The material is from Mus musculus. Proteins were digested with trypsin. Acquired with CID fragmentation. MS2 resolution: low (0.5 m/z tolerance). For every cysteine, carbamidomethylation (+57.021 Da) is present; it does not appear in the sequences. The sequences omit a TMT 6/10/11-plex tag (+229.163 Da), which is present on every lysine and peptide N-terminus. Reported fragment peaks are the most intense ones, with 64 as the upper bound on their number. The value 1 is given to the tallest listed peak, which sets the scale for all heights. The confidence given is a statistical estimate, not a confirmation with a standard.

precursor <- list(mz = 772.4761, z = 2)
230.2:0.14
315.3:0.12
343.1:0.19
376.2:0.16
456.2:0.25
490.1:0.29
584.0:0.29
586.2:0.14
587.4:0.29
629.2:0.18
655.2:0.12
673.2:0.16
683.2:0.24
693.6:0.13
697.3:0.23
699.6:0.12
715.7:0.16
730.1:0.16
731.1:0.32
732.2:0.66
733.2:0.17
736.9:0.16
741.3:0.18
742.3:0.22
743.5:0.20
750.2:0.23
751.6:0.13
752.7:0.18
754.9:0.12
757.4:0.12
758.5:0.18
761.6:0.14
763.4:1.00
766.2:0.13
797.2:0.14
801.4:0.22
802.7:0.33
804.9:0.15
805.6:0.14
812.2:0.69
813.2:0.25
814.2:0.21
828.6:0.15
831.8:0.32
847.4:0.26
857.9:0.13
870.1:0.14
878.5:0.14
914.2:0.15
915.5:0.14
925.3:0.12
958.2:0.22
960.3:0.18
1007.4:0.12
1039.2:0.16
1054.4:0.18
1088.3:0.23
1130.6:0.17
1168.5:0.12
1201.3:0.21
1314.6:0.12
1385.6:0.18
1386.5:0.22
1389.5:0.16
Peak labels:
376.2  y1
490.1  y2
732.2  y4
847.4  y5
960.3  y6
1088.3  y7
1201.3  y8
343.1  b1
456.2  b2
584.0  b3
697.3  b4
812.2  b5
925.3  b6
1054.4  b7
1168.5  b8
763.4  precursor-H2O²⁺
733.2  y4 13C
813.2  b5 13C
Peptide: LLQLDLENK
Conf.: firm, 99%
Formula: C64[13C]8H124N14[15N]2O20; Monoisotopic mass: 1542.9387 Da; Precursor mass error: -0.7 ppm; Matched intensity: 41%; Bond coverage: 8 of 8; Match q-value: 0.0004; Protein match: GRIP and coiled-coil domain-containing protein 1 (Gcc1, Q9D4H2); Residues: 398-406; Species: Mus musculus; Order taken from the database: none